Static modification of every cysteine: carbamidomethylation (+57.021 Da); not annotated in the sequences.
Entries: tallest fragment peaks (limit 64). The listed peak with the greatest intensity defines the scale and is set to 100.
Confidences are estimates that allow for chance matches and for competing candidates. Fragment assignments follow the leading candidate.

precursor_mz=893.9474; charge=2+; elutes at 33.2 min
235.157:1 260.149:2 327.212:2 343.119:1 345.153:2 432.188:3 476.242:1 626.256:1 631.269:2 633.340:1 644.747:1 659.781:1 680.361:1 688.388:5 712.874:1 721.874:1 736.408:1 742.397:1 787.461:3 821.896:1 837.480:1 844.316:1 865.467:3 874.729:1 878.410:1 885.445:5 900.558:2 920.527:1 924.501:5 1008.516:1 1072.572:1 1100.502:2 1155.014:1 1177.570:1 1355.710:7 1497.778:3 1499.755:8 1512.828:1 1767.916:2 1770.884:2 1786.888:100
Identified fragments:
476.242 → y4
688.388 → y6
787.461 → y7
900.558 → y8
1355.710 → y12
721.874 → y13^2+
1499.755 → y14
345.153 → b3
432.188 → b4
712.874 → y13-H2O^2+
626.256 → b6-H2O
885.445 → p-NH3^2+
1786.888 → p
Top candidate: TWGSPDENLVLVDDVK (confidence 90%)
Mods: none
Calculated mass: 1785.8785 Da
Explained intensity: 76%
Backbone bonds with an ion: 7 of 15
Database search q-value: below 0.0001

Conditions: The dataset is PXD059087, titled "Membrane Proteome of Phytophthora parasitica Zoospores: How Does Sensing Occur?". Material from Phytophthora nicotianae was analysed. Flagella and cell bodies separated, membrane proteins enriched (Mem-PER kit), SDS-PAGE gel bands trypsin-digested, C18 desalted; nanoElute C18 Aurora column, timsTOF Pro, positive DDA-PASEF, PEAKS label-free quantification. Conditions of this sample: material: zoospore flagella membrane fraction; time: zoospore stage; medium: V8 liquid medium, then 2% water agar for 7 days, zoospores released in water; extract: membrane-enriched (Mem-PER), SDS-PAGE gel band in-gel tryptic digest. The peptides come from proteins digested with trypsin. Data acquired on timsTOF Pro.